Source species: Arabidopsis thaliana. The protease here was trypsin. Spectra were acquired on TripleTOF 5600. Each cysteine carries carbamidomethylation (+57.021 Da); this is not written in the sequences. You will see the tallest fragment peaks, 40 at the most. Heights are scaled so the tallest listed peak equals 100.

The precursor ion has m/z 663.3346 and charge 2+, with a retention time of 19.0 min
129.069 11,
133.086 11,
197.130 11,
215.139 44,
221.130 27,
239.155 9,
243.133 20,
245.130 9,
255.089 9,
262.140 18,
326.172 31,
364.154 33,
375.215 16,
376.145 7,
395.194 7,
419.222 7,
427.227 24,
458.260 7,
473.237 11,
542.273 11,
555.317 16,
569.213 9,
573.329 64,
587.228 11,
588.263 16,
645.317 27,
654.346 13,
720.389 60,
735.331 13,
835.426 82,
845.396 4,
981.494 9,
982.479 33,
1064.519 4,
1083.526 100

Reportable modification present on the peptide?
Yes, it carries deamidation on N5.

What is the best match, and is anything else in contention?
EITFN[Deamidated]FPTIDK (0.99)

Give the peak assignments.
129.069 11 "unknown",
133.086 11 "unknown",
197.130 11 "unknown",
215.139 44 "a2",
221.130 27 "unknown",
239.155 9 "unknown",
243.133 20 "b2",
245.130 9 "unknown",
255.089 9 "unknown",
262.140 18 "y2",
326.172 31 "b3-H2O",
364.154 33 "unknown",
375.215 16 "unknown",
376.145 7 "unknown",
395.194 7 "unknown",
419.222 7 "unknown",
427.227 24 "unknown",
458.260 7 "y4-H2O",
473.237 11 "b4-H2O",
542.273 11 "y9++",
555.317 16 "y5-H2O",
569.213 9 "unknown",
573.329 64 "y5",
587.228 11 "unknown",
588.263 16 "b5-H2O",
645.317 27 "unknown",
654.346 13 "unknown",
720.389 60 "y6",
735.331 13 "b6-H2O",
835.426 82 "y7",
845.396 4 "unknown",
981.494 9 "unknown",
982.479 33 "y8",
1064.519 4 "b9",
1083.526 100 "y9"

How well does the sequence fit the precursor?
The theoretical m/z is 663.3348, which gives an error of -0.3 ppm.